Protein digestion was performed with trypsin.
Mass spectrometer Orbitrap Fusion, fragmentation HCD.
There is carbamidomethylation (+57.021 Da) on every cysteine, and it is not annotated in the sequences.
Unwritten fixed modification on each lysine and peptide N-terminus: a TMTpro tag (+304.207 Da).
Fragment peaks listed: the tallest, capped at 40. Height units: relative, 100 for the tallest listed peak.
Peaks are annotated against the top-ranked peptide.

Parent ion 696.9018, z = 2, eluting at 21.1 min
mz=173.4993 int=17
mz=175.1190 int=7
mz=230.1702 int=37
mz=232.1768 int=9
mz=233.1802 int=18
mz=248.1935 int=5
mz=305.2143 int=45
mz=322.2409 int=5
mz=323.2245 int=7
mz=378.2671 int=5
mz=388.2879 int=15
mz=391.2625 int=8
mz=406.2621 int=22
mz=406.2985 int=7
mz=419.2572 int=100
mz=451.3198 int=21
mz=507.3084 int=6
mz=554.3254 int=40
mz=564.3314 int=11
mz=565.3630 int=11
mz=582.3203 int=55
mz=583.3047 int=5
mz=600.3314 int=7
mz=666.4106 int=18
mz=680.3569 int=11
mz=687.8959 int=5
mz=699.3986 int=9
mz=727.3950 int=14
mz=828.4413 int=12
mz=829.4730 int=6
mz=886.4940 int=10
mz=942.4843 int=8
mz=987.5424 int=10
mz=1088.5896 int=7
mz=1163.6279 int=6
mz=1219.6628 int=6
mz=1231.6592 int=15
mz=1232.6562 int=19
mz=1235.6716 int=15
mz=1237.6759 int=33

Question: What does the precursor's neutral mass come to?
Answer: M = (m/z − 1.00728) × 2 = 1391.789 Da.

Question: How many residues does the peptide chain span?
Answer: Its length is 7 residues.

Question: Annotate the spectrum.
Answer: 451.3198 is y1+ +K, 565.3630 is y2+ +N, 666.4106 is y3+ +T, 829.4730 is y4+ +Y, 886.4940 is y5+ +G, 987.5424 is y6+ +T, 406.2621 is b1+ +T, 507.3084 is b2+ +T, 564.3314 is b3+ +G, 727.3950 is b4+ +Y, 828.4413 is b5+ +T, 942.4843 is b6+ +N, 378.2671 is a1+, 699.3986 is a4+, 687.8959 is precursor-H2O++, 305.2143 is tag ion

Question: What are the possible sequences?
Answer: TTGYTNK
Certainty: 0.99

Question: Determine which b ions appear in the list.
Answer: b1, b2, b3, b4, b5 and b6.

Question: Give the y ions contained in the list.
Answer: y1, y2, y3, y4, y5 and y6.